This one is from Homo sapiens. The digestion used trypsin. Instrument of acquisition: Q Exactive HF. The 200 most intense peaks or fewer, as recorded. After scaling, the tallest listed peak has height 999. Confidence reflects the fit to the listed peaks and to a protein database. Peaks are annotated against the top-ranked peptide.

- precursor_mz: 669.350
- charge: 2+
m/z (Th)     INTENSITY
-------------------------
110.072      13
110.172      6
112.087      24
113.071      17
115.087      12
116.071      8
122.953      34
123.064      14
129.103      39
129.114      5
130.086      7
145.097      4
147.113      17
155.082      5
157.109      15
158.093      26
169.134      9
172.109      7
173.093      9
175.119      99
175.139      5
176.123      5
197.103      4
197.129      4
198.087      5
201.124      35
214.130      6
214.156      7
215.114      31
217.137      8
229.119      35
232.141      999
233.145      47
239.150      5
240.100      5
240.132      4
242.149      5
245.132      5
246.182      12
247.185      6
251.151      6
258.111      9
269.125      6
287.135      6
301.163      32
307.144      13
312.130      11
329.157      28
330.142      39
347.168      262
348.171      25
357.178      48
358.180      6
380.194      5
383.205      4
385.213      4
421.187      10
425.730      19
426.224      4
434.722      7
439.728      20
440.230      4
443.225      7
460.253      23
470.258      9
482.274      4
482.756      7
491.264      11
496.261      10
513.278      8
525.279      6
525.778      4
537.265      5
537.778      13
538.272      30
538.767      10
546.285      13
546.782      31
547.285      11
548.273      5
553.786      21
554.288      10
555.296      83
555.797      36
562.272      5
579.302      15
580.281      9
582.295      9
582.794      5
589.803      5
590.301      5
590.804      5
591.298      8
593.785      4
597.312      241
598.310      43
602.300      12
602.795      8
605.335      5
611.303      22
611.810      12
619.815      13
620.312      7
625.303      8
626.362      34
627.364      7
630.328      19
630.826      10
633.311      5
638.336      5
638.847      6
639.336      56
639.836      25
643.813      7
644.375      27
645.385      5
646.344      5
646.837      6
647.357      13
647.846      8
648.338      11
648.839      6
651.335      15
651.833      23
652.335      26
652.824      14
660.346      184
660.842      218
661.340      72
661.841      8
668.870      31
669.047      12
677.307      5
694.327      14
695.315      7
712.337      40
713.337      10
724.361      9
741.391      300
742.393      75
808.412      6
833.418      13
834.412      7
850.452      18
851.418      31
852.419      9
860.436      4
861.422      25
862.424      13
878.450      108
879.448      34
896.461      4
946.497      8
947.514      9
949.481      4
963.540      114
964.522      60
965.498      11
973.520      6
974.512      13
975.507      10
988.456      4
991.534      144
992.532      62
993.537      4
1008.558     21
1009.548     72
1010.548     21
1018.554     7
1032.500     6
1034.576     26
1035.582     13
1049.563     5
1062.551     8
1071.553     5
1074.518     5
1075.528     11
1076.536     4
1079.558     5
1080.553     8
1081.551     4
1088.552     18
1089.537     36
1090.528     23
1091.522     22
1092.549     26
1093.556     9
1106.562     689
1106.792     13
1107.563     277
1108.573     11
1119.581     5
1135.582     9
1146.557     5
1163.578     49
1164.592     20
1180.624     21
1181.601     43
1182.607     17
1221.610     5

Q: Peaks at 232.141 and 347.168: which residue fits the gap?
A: For a gap of 115.027, the match is asparagine (N) with deamidation, with residue mass 115.027.

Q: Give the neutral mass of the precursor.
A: 1336.685 Da, calculated as (m/z − 1.00728) × 2.

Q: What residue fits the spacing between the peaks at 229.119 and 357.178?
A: It works out to 128.059, which fits glutamine (Q) (residue mass 128.059).

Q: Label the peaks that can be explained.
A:
175.12  y1
232.14  y2
347.17  y3
460.25  y4
597.31  y5
712.34  y6
434.72  y7++
491.26  y8++
555.30  y9++
619.82  y10++
229.12  b2
357.18  b3
470.26  b4
626.36  b5
741.39  b6
878.45  b7
439.73  b7++
991.53  b8
1106.56  b9
553.79  b9++
1163.58  b10
582.30  b10++
157.11  y1-H2O
158.09  y1-NH3
214.13  y2-H2O
215.11  y2-NH3
329.16  y3-H2O
330.14  y3-NH3
443.23  y4-NH3
580.28  y5-NH3
694.33  y6-H2O
695.32  y6-NH3
851.42  y7-NH3
482.76  y8-NH3++
1092.55  y9-NH3
546.29  y9-H2O++
546.78  y9-NH3++
1221.61  y10-NH3
611.30  y10-NH3++
724.36  b6-NH3
860.44  b7-H2O
861.42  b7-NH3
973.52  b8-H2O
974.51  b8-NH3
1088.55  b9-H2O
1089.54  b9-NH3
1146.56  b10-NH3
201.12  a2
850.45  a7
963.54  a8
1135.58  a10
660.35  precursor-H2O++
660.84  precursor-NH3++
214.16  internal QI-CO
240.10  internal EQ-H2O
242.15  internal QI
251.15  internal HI
258.11  internal EQ
513.28  internal QIRD
110.07  imm(H)
112.09  imm(R-NH3)
129.11  imm(R)
176.12  y1 isotope
233.15  y2 isotope
348.17  y3 isotope
358.18  b3 isotope
440.23  b7++ isotope
547.29  y9-NH3++ isotope
554.29  b9++ isotope
555.80  y9++ isotope
582.79  b10++ isotope
598.31  y5 isotope
611.81  y10-NH3++ isotope
620.31  y10++ isotope
627.36  b5 isotope
661.34  precursor-NH3++ isotope
661.84  precursor-NH3++ 2nd isotope
713.34  y6 isotope
742.39  b6 isotope
852.42  y7-NH3 isotope
862.42  b7-NH3 isotope
879.45  b7 isotope
975.51  b8-NH3 isotope
992.53  b8 isotope
993.54  b8 2nd isotope
1093.56  y9-NH3 isotope
1107.56  b9 isotope
1108.57  b9 2nd isotope

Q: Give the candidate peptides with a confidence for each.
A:
#1 VEQIRDHIN(+0.98)GR (0.99)